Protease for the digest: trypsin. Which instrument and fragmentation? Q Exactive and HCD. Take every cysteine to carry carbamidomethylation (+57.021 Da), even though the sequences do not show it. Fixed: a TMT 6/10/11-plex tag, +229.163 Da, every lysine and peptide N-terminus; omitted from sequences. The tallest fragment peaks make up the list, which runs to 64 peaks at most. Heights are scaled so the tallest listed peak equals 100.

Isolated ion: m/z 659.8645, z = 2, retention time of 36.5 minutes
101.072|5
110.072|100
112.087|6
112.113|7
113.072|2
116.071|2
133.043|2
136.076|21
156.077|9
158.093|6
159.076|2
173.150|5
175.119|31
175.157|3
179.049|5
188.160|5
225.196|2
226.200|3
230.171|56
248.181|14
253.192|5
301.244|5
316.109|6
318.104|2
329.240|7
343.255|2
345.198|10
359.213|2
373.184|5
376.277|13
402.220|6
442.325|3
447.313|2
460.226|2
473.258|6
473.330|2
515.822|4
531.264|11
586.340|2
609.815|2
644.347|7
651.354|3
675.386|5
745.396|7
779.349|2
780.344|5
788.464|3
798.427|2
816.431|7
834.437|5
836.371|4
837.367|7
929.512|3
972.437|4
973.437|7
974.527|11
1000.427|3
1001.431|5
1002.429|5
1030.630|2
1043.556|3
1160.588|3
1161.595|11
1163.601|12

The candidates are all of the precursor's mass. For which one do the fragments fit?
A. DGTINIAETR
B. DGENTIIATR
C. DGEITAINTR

C, DGEITAINTR.

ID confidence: 0.99
Ions assigned: imm. R-17 112.087, y1-17 158.093, y1 175.119, intact tag 230.171, b1 345.198, y3-17 373.184, b2 402.220, b3 531.264, b4 644.347, parent-17^2 651.354, y6 675.386, b5 745.396, y7 788.464, b6-18 798.427, b6 816.431, b7 929.512, y9 974.527, b8 1043.556